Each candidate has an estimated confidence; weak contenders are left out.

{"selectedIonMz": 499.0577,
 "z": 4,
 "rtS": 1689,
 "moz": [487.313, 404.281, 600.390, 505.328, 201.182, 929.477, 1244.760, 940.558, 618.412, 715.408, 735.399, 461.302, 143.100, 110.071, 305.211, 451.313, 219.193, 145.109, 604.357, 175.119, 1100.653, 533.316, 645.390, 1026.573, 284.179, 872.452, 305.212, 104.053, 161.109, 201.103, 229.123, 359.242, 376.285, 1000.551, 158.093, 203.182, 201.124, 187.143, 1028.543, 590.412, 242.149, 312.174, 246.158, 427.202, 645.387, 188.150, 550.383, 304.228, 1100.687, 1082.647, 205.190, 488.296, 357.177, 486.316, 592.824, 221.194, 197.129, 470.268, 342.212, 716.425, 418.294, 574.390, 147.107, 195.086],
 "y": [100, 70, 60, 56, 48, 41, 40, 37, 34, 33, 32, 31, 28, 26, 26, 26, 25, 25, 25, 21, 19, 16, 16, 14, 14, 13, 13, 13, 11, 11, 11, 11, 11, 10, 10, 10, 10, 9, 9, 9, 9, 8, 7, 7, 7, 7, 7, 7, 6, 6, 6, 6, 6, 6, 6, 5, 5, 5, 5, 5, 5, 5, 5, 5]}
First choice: (+304.21)-VTIMPK(+304.21)DIQLAR, 99%
PTMs: an iTRAQ 8-plex tag on the N-terminus and an iTRAQ 8-plex tag on K6; Molecular formula: C75[13C]14H157N23[15N]2O23S; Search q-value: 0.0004; Observed mass: 1992.202 Da; Order not shown by the fragments: P5-K6, I8-Q9
Annotated peaks: {"b(2)-H2O": 487.31, "b(1)": 404.28, "y(5)": 600.39, "b(2)": 505.33, "y(8)": 1244.76, "b(3)": 618.41, "y(6)": 715.41, "y(1)": 175.12, "tag ion": 305.21, "immonium M": 104.05, "y(3)": 359.24, "a(1)": 376.29, "y(1)-NH3": 158.09, "a(3)": 590.41, "int IQ": 242.15, "y(2)": 246.16, "int PK(+304.21)D": 645.39, "int DIQ": 357.18, "y(4)-NH3": 470.27, "y(3)-NH3": 342.21}

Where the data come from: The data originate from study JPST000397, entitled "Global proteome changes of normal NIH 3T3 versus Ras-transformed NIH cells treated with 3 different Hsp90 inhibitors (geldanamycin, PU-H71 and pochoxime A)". The sample analysed here came from Mus musculus. The digest was prepared with trypsin. Which instrument? TripleTOF 5600.